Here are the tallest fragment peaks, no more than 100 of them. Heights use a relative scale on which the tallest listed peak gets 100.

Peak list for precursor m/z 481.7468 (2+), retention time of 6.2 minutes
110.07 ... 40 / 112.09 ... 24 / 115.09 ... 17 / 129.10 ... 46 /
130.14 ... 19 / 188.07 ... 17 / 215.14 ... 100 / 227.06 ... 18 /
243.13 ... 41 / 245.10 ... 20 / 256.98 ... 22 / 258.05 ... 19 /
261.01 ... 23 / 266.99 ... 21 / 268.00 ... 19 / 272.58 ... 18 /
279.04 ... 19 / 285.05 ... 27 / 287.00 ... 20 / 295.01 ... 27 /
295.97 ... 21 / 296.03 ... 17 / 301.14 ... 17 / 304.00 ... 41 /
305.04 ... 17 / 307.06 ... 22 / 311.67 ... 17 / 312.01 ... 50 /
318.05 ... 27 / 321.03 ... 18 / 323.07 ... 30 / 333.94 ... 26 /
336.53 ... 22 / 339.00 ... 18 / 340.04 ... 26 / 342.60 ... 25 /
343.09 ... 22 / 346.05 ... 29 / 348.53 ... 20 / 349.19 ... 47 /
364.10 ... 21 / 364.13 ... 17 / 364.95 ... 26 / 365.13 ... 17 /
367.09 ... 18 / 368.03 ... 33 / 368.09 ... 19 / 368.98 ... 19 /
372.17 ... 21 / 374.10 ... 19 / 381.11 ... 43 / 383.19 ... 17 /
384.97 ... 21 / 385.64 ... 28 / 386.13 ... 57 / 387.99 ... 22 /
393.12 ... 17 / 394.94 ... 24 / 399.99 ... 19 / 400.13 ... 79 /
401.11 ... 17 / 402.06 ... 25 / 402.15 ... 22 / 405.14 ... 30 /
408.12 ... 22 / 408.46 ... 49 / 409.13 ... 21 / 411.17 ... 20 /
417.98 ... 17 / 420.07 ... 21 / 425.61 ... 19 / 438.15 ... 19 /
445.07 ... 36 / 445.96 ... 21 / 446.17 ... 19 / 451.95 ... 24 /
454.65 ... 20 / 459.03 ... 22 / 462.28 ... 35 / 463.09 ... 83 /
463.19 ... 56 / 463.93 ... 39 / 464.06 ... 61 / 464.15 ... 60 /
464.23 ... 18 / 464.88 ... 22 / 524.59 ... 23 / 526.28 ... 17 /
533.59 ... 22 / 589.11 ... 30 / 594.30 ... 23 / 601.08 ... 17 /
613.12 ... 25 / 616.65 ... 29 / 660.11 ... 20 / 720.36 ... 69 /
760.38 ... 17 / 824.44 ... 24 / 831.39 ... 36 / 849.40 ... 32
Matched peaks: 349.19 -> y3; 462.28 -> y4; 720.36 -> y6; 849.40 -> y7; 243.13 -> b2; 372.17 -> b3; 129.10 -> y1-H2O; 831.39 -> y7-H2O; 215.14 -> a2
Likeliest peptide: LEEEIMAK
ID confidence: strong
Formula: C41H71N9O15S; Theoretical neutral mass: 961.4790 Da; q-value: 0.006; Neutral mass: 961.479 Da; Order not fixed by the main ion series: M6-K8

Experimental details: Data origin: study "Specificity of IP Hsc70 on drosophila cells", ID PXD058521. Species sampled: Drosophila melanogaster. Immunoprecipitation with anti-Hsc70-4 or control rabbit IgG, elution in Laemmli buffer, SPE cleanup, on-bead trypsin digestion, nanoLC-MS/MS on a Vanquish Neo LC coupled to an Astral mass spectrometer. The sample: material: cells. The peptides result from digestion with trypsin. Ion dissociation was performed by HCD.